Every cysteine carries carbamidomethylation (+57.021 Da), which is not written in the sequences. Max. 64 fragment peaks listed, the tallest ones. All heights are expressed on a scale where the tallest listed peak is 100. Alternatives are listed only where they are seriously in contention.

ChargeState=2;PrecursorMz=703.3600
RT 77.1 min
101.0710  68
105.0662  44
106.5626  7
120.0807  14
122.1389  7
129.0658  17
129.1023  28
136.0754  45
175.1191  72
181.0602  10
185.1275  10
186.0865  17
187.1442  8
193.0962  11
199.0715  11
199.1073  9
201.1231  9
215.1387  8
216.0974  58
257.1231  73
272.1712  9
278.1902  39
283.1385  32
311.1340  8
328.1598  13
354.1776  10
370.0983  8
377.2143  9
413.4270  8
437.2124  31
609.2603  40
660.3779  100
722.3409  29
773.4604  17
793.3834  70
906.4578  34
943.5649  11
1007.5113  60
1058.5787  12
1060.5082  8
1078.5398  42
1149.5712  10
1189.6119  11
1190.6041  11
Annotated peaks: {"175.1191": "y1+", "437.2124": "y3+", "609.2603": "y5+", "722.3409": "y6+", "793.3834": "y7+", "906.4578": "y8+", "1007.5113": "y9+", "1078.5398": "y10+", "1149.5712": "y11+", "129.0658": "b2+", "257.1231": "b3+", "328.1598": "b4+", "311.1340": "b4-NH3+", "101.0710": "a2+", "185.1275": "internal-LA", "186.0865": "internal-GQ", "187.1442": "internal-TL-CO", "215.1387": "internal-TL", "120.0807": "imm(F)"}
Match: AGQAATLALGDFDR 0.99
Elemental formula: C60H96N18O21 | Monoisotopic mass: 1404.6997 Da | Error: +4.1 ppm | Share of listed intensity explained: 54% | Taxon: Homo sapiens | Observed mass: 1404.705 Da

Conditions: The sample is from Homo sapiens. Peptides were produced with trypsin as the protease. Spectra were acquired by HCD fragmentation.